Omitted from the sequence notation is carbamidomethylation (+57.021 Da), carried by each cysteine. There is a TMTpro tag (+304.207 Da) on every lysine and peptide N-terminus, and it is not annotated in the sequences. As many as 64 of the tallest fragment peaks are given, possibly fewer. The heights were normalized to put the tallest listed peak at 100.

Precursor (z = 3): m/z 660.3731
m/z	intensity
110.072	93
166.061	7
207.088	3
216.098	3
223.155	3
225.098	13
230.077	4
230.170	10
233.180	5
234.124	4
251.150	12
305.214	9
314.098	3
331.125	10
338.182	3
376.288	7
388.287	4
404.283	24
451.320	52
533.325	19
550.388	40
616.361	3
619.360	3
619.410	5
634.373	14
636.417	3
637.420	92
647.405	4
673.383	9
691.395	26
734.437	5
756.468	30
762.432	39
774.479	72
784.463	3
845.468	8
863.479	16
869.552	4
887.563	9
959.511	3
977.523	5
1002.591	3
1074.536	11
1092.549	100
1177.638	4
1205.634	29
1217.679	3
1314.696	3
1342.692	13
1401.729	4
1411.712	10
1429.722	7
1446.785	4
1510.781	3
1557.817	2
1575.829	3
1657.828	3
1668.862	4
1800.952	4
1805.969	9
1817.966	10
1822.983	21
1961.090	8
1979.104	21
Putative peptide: VETGATNDIHSVK
Probability: 0.99
Elemental formula: C73[13C]14H145N19[15N]4O28 | Precursor error: -0.3 ppm | Bond coverage: 12 of 12 | From protein: Filamin-C (FLNC, A0A9F5IMK9) | Protein positions: 1018-1030 | Order not fixed by the main ion series: none
Peak annotations: immonium H 110.07; int(HS-H2O) 207.09; int(TN) 216.10; int(IH-CO) 223.16; int(HS) 225.10; int(ND) 230.08; int(IH) 251.15; cleaved tag 305.21; int(TND) 331.13; int(IHS) 338.18; a(1) 376.29; b(1) 404.28; y(1) 451.32; b(2) 533.33; y(2) 550.39; b(3)-H2O 616.36; y(3)-H2O 619.41; b(3) 634.37; y(3) 637.42; b(4) 691.40; a(5) 734.44; y(4)-H2O 756.47; b(5) 762.43; y(4) 774.48; b(6)-H2O 845.47; b(6) 863.48; y(5)-H2O 869.55; y(5) 887.56; b(7)-H2O 959.51; b(7) 977.52; y(6) 1002.59; b(8)-H2O 1074.54; b(8) 1092.55; a(9) 1177.64; b(9) 1205.63; y(8) 1217.68; a(10) 1314.70; b(10) 1342.69; a(11) 1401.73; b(11)-H2O 1411.71; b(11) 1429.72; y(11) 1446.79; b(12)-H2O 1510.78; y(12)-H2O 1557.82; y(12) 1575.83; parent 1979.10

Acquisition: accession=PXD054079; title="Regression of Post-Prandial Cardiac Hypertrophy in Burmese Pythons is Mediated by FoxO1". The sample is from Python bivittatus. Proteins were cut into peptides with trypsin. Spectrometer: Q Exactive HF-X. The peak lists were processed by MaxQuant, which moves fragments of known charge to their 1+ m/z.